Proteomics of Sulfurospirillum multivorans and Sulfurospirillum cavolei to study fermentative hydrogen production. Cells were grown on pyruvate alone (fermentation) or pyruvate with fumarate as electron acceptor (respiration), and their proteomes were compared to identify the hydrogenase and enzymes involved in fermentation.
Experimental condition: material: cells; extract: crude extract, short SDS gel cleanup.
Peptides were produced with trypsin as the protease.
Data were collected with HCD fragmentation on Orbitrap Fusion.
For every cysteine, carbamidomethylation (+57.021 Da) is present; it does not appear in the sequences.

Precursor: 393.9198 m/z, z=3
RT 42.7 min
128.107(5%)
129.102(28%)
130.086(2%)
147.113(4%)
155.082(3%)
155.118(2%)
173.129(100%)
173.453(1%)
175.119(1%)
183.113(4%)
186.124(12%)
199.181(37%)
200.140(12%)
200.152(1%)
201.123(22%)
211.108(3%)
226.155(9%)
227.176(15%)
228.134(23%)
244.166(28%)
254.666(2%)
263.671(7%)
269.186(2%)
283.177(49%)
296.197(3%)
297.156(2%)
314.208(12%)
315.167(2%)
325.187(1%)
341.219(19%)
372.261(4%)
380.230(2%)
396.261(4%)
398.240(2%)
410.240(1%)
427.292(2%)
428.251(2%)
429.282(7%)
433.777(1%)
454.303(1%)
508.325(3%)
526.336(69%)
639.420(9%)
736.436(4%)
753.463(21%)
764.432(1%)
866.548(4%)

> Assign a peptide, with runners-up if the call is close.
SLIINLPGKPK
Reliability: 99%

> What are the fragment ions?
a2 (173.129), y5 (526.336), PGK internal (283.177), LI-CO internal (199.181), y2 (244.166), y1-H2O (129.102), IN internal (228.134), b2 (201.123), y7 (753.463), IIN internal (341.219), LI internal (227.176), b3 (314.208), IN-CO internal (200.140), GK internal (186.124), y6 (639.420), y2-H2O (226.155), y4 (429.282), y5++ (263.671), LPGK internal (396.261), y8 (866.548), y3 (372.261), y1 (147.113), b2-H2O (183.113), y7-NH3 (736.436), b3-H2O (296.197), PG internal (155.082), PGKP internal (380.230), b4 (427.292), y1-NH3 (130.086), y8++ (433.777), NLP internal (325.187), LIIN internal (454.303)

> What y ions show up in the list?
y1, y2, y3, y4, y5, y6, y7 and y8.

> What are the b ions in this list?
b2, b3 and b4.